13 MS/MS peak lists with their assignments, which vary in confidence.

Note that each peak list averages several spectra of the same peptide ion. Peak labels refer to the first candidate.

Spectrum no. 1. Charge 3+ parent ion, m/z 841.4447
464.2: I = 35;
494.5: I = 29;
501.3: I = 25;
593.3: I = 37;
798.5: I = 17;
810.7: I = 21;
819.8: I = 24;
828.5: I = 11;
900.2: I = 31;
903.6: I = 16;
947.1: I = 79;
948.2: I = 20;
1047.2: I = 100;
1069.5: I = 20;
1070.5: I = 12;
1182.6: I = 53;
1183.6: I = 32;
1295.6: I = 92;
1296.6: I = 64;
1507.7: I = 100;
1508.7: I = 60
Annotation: 464.2 y4; 593.3 y5; 1182.6 y10; 1295.6 y11; 1507.7 y13; 810.7 y14(2+); 947.1 y15(2+); 1047.2 y17(2+); 501.3 b4; 900.2 b14-H2O(2+); 1183.6 y10 iso1; 1296.6 y11 iso1; 1508.7 y13 iso1
Leading candidate: (+144.10)-TIAAEK(+144.10)LPDLNC(+57.02)TTIESAMR
Probability: 90%
Close rivals: n/a
PTMs: an iTRAQ 4-plex tag on the N-terminus, an iTRAQ 4-plex tag on K6 and carbamidomethylation on C12 | Molecular formula: C101[13C]6H184N28[15N]2O35S2

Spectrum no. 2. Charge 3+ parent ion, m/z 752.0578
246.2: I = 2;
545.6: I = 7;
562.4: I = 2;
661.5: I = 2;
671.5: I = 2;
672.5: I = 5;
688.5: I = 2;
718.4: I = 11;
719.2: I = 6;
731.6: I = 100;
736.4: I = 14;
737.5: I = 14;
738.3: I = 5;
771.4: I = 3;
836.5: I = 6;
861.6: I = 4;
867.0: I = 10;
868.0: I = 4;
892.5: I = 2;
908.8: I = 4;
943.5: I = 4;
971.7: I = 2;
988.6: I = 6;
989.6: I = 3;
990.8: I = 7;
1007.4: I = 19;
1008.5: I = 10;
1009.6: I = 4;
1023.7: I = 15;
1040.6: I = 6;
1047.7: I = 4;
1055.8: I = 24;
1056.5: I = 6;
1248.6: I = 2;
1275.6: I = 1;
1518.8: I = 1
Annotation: 731.6 y5; 988.6 y7; 545.6 y8(2+); 1518.8 y13; 867.0 y15(2+); 736.4 b5; 892.5 b7; 1007.4 b8; 1040.6 b17(2+); 971.7 y7-NH3; 718.4 b5-H2O; 1248.6 b11-H2O; 246.2 a1; 719.2 b5-H2O iso1; 1008.5 b8 iso1
Leading candidate: (+144.10)-EM(+15.99)TTIVGDGTTQEAVNK(+144.10)R
Probability: 99%
Close rivals: n/a
PTMs: an iTRAQ 4-plex tag on the N-terminus, oxidation on M2 and an iTRAQ 4-plex tag on K17 | Molecular formula: C87[13C]6H160N26[15N]2O34S

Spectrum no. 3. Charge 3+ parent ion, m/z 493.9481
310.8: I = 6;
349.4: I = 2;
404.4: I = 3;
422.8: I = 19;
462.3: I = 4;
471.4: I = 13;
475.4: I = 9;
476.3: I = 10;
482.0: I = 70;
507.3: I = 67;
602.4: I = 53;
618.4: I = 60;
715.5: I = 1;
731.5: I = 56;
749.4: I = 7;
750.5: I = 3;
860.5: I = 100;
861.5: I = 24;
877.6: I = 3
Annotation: 507.3 y3; 310.8 y4(2+); 749.4 y5; 471.4 b4; 618.4 b5; 731.5 b6; 860.5 b7; 602.4 y4-H2O; 422.8 y6-H2O(2+); 750.5 y5 iso1; 861.5 b7 iso1
Leading candidate: (+144.10)-SAPAFIELDTK(+144.10)
Probability: 99%
Close rivals: n/a
PTMs: an iTRAQ 4-plex tag on the N-terminus and an iTRAQ 4-plex tag on K11 | Molecular formula: C62[13C]6H110N14[15N]2O20

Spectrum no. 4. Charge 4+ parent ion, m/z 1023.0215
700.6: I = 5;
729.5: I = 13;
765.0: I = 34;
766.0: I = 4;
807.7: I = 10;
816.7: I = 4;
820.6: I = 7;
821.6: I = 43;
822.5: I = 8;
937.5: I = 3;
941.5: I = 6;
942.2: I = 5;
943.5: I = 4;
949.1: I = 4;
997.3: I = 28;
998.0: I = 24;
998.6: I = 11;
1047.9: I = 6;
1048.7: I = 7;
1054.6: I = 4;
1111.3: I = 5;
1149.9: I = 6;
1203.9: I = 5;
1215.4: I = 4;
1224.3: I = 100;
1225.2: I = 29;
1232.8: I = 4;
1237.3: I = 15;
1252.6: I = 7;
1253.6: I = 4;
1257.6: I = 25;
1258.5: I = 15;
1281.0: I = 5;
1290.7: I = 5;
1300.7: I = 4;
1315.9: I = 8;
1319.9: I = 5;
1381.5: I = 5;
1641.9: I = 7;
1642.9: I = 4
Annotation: 937.5 y5; 700.6 y9(2+); 949.1 y14(2+); 997.3 y15(2+); 1224.3 y19(2+); 941.5 b7; 729.5 b10(2+); 765.0 b11(2+); 1641.9 b12; 821.6 b12(2+); 1048.7 b16(2+); 1642.9 b12 iso1
Leading candidate: (+144.10)-SHC(+57.02)IAEVEK(+144.10)DAIPEN(+0.98)LPPLTADFAEDK(+144.10)DVC(+57.02)K(+144.10)
Probability: 90%
Close rivals: n/a
PTMs: an iTRAQ 4-plex tag on the N-terminus, carbamidomethylation on C3, an iTRAQ 4-plex tag on K9, deamidation on N15, an iTRAQ 4-plex tag on K27, carbamidomethylation on C30 and an iTRAQ 4-plex tag on K31 | Molecular formula: C167[13C]12H286N42[15N]4O58S2

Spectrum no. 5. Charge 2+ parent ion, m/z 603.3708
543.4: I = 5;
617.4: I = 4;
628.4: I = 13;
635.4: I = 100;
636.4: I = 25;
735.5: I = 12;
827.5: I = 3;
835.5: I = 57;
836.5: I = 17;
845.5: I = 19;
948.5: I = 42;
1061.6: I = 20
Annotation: 635.4 y5; 835.5 y7; 948.5 y8; 628.4 b5; 617.4 y5-H2O; 827.5 b7-NH3; 543.4 a4; 636.4 y5 iso1; 836.5 y7 iso1
Leading candidate: (+144.10)-IITVGTDAK(+144.10)
Probability: 99%
Close rivals: n/a
PTMs: an iTRAQ 4-plex tag on the N-terminus and an iTRAQ 4-plex tag on K9 | Molecular formula: C48[13C]6H96N12[15N]2O16

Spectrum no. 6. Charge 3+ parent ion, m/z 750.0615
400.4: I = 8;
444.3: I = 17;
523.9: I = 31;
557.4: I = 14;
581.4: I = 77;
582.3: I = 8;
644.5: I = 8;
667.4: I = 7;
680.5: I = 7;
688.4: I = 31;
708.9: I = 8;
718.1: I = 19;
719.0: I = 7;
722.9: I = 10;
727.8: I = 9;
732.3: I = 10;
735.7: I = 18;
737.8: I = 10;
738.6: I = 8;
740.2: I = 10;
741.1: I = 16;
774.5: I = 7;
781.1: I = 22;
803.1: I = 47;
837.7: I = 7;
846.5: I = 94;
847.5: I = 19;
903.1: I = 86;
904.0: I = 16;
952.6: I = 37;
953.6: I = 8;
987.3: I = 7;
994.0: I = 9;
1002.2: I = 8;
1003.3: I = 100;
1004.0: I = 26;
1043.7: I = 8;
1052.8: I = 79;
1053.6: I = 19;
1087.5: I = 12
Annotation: 688.4 y4; 523.9 y7(2+); 581.4 y8(2+); 667.4 y10(2+); 718.1 y11(2+); 774.5 y12(2+); 803.1 y13(2+); 846.5 y14(2+); 903.1 y15(2+); 952.6 y16(2+); 1003.3 y17(2+); 444.3 b3; 557.4 b4; 644.5 b5; 1087.5 b10; 781.1 b14(2+); 708.9 y11-H2O(2+); 994.0 y17-H2O(2+)
Leading candidate: (+144.10)-VTVISGLTGDDRSDFSYK(+144.10)
Probability: 99%
Close rivals: n/a
PTMs: an iTRAQ 4-plex tag on the N-terminus and an iTRAQ 4-plex tag on K18 | Molecular formula: C93[13C]6H158N24[15N]2O33

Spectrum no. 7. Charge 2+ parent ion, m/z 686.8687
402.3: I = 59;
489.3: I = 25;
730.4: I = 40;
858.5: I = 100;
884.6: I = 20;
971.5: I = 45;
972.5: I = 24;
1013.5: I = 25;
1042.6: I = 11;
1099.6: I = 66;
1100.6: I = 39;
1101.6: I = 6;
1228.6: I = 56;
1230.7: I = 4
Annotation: 489.3 y4; 730.4 y6; 858.5 y7; 971.5 y8; 1042.6 y9; 1099.6 y10; 402.3 b3; 884.6 b7; 1013.5 b8; 972.5 y8 iso1; 1100.6 y10 iso1
Leading candidate: (+144.10)-EGAIQQLENAR
Probability: 99%
Close rivals: n/a
PTMs: an iTRAQ 4-plex tag on the N-terminus | Molecular formula: C54[13C]3H97N18[15N]O20

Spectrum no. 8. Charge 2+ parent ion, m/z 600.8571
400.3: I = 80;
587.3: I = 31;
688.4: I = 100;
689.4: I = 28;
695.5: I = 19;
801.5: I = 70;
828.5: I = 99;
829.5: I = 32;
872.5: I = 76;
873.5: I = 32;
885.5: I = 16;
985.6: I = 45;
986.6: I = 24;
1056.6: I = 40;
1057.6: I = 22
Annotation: 587.3 y5; 688.4 y6; 801.5 y7; 872.5 y8; 985.6 y9; 400.3 b3; 828.5 b7; 695.5 b6-H2O; 689.4 y6 iso1; 829.5 b7 iso1; 873.5 y8 iso1; 986.6 y9 iso1
Leading candidate: (+144.10)-AIALTVDTPR
Probability: 99%
Close rivals: n/a
PTMs: an iTRAQ 4-plex tag on the N-terminus | Molecular formula: C50[13C]3H93N14[15N]O16

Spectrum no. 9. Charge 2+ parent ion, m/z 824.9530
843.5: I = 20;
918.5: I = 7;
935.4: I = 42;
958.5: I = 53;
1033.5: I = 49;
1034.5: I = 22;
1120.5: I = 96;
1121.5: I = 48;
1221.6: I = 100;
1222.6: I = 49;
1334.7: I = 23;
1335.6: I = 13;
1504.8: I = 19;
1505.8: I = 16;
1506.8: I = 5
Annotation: 1033.5 y10; 1120.5 y11; 1221.6 y12; 1334.7 y13; 843.5 b7; 958.5 b8; 1034.5 y10 iso1; 1121.5 y11 iso1; 1222.6 y12 iso1; 1335.6 y13 iso1
Leading candidate: (+144.10)-GLLTSVQDTASSVAR
Probability: 90%
Close rivals: n/a
PTMs: an iTRAQ 4-plex tag on the N-terminus | Molecular formula: C66[13C]3H121N20[15N]O25

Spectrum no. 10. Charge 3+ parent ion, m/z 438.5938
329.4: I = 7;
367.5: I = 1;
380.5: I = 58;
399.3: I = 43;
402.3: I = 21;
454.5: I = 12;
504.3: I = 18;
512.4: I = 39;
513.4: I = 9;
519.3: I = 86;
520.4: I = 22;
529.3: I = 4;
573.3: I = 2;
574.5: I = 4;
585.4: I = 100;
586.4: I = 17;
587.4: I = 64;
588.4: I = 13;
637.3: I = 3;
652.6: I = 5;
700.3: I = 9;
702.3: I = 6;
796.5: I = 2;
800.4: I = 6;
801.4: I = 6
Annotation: 519.3 y3; 587.4 b4; 512.4 b8(2+); 402.3 y2-H2O; 520.4 y3 iso1; 588.4 b4 iso1
Leading candidate: (+144.10)-SLIQ(+0.98)AHVEK(+144.10)
Probability: 90%
Close rivals: n/a
PTMs: an iTRAQ 4-plex tag on the N-terminus, deamidation on Q4 and an iTRAQ 4-plex tag on K9 | Molecular formula: C53[13C]6H100N14[15N]2O17

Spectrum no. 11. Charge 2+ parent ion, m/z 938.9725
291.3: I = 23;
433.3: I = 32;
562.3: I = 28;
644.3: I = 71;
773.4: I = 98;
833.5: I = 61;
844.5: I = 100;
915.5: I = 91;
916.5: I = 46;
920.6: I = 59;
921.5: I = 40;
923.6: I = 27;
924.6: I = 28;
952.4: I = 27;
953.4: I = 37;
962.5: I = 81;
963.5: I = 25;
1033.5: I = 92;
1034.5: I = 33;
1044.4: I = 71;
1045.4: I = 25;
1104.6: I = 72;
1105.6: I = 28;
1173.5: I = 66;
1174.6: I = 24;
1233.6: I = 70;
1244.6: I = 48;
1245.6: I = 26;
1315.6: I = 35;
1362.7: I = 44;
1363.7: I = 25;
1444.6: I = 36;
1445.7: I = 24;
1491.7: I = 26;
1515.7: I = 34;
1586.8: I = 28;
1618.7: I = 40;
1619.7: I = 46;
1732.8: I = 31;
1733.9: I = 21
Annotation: 291.3 y1; 433.3 y3; 562.3 y4; 833.5 y7; 962.5 y8; 1033.5 y9; 1104.6 y10; 1233.6 y11; 1362.7 y12; 1491.7 y13; 1619.7 y14; 644.3 b4; 773.4 b5; 844.5 b6; 915.5 b7; 1044.4 b8; 1173.5 b9; 1244.6 b10; 1315.6 b11; 1444.6 b12; 1515.7 b13; 1586.8 b14; 916.5 b7 iso1; 963.5 y8 iso1; 1034.5 y9 iso1; 1045.4 b8 iso1; 1105.6 y10 iso1; 1174.6 b9 iso1; 1245.6 b10 iso1; 1363.7 y12 iso1; 1445.7 b12 iso1
Leading candidate: (+144.10)-LQEEEAAEEAAEAAK(+144.10)
Probability: 99%
Close rivals: n/a
PTMs: an iTRAQ 4-plex tag on the N-terminus and an iTRAQ 4-plex tag on K15 | Molecular formula: C73[13C]6H129N19[15N]2O31

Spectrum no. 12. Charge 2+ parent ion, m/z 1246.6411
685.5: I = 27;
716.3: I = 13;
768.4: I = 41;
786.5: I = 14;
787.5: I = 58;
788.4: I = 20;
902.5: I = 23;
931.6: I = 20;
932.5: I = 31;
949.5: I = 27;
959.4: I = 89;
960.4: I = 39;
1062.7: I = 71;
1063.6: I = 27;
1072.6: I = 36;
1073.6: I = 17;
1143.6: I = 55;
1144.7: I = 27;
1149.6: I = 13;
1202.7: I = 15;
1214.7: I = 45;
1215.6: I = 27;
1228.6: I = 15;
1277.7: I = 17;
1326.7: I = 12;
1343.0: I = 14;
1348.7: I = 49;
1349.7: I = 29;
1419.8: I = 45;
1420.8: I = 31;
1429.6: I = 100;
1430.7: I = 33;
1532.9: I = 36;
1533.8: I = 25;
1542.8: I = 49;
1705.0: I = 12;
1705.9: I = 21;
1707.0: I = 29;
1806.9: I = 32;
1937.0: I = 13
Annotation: 716.3 y7; 787.5 y8; 902.5 y9; 959.4 y10; 1072.6 y11; 1143.6 y12; 1214.7 y13; 1430.7 y15; 1707.0 y17; 1937.0 y19; 685.5 b5; 786.5 b6; 949.5 b7; 1062.7 b8; 1149.6 b9; 1705.9 b15; 1326.7 y14-NH3; 768.4 b6-H2O; 931.6 b7-H2O; 932.5 b7-NH3; 788.4 y8 iso1; 960.4 y10 iso1; 1063.6 b8 iso1; 1073.6 y11 iso1; 1144.7 y12 iso1; 1215.6 y13 iso1
Leading candidate: (+144.10)-VQLAETYLSQ(+0.98)AALGDANADAIGR
Probability: 75%
Close rivals: (+144.10)-VQLAETYLSQAALGDAN(+0.98)ADAIGR (25%)

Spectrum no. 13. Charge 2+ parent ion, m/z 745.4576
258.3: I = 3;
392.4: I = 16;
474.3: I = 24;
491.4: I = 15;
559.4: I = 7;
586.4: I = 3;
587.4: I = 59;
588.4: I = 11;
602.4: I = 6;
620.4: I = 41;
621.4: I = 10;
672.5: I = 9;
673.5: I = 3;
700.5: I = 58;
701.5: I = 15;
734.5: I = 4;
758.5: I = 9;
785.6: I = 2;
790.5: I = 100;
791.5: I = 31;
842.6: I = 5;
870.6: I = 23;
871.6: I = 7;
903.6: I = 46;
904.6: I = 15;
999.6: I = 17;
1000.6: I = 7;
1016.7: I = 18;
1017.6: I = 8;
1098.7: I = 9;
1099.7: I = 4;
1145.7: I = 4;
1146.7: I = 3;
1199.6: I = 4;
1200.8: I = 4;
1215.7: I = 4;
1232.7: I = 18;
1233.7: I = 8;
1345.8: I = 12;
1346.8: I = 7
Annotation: 392.4 y2; 491.4 y3; 620.4 y4; 790.5 y6; 903.6 y7; 1016.7 y8; 1145.7 y9; 1232.7 y10; 258.3 b1; 474.3 b3; 587.4 b4; 700.5 b5; 870.6 b7; 999.6 b8; 1098.7 b9; 1199.6 b10; 602.4 y4-H2O; 1215.7 y10-NH3; 559.4 a4; 672.5 a5; 842.6 a7; 588.4 b4 iso1; 621.4 y4 iso1; 701.5 b5 iso1; 791.5 y6 iso1; 871.6 b7 iso1; 904.6 y7 iso1; 1000.6 b8 iso1; 1017.6 y8 iso1; 1099.7 b9 iso1; 1146.7 y9 iso1; 1200.8 b10 iso1; 1233.7 y10 iso1
Leading candidate: (+144.10)-LSELLGIEVTK(+144.10)
Probability: 99%
Close rivals: n/a
PTMs: an iTRAQ 4-plex tag on the N-terminus and an iTRAQ 4-plex tag on K11 | Molecular formula: C62[13C]6H120N14[15N]2O20

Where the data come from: The sample material stems from Arabidopsis thaliana. Fragmentation used: CID. Fragment m/z values are accurate only to about 0.5.